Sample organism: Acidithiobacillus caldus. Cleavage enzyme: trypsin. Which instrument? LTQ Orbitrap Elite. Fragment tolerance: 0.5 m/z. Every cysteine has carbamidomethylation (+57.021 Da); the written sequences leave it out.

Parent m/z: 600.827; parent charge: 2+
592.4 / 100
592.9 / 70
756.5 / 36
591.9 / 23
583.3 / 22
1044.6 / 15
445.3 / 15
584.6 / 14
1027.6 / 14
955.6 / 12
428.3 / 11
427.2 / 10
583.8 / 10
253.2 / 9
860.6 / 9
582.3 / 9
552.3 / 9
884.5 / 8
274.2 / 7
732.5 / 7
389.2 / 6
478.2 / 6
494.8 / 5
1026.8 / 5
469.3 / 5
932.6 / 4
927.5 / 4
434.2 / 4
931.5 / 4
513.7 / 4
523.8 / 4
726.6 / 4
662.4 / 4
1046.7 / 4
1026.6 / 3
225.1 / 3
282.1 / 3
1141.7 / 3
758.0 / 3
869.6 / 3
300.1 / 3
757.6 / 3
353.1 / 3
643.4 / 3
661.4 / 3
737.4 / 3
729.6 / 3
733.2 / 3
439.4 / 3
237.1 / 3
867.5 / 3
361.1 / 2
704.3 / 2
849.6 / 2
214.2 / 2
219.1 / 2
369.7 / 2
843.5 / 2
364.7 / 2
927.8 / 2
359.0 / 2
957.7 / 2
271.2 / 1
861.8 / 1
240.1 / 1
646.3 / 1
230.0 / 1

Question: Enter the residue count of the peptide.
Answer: Number of residues: 11.

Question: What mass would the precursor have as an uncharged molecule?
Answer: The expression (m/z − 1.00728) × 2 evaluates to 1199.639 Da.

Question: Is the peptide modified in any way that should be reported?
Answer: No, none to report.

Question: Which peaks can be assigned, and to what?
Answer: [(445.3, "y4"), (661.4, "y6"), (732.5, "y7"), (860.6, "y8"), (931.5, "y9"), (1044.6, "y10"), (469.3, "b4"), (756.5, "b7"), (884.5, "b8"), (955.6, "b9"), (427.2, "y4-H2O"), (428.3, "y4-NH3"), (643.4, "y6-H2O"), (843.5, "y8-NH3"), (1027.6, "y10-NH3"), (253.2, "b2-NH3"), (867.5, "b8-NH3"), (591.9, "prec-H2O++"), (757.6, "b7 M+1"), (861.8, "y8 M+1")]

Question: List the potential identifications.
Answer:
* RLAQASEQAAR | secure, 99%

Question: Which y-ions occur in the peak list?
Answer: y4, y6, y7, y8, y9 and y10.

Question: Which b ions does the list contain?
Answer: b4, b7, b8 and b9.

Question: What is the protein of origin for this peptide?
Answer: Cell division protein ZapA (BAE27_03565, A0A1E7YPM3), residues 46 to 56.

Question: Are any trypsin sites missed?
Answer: 1 missed, following R1.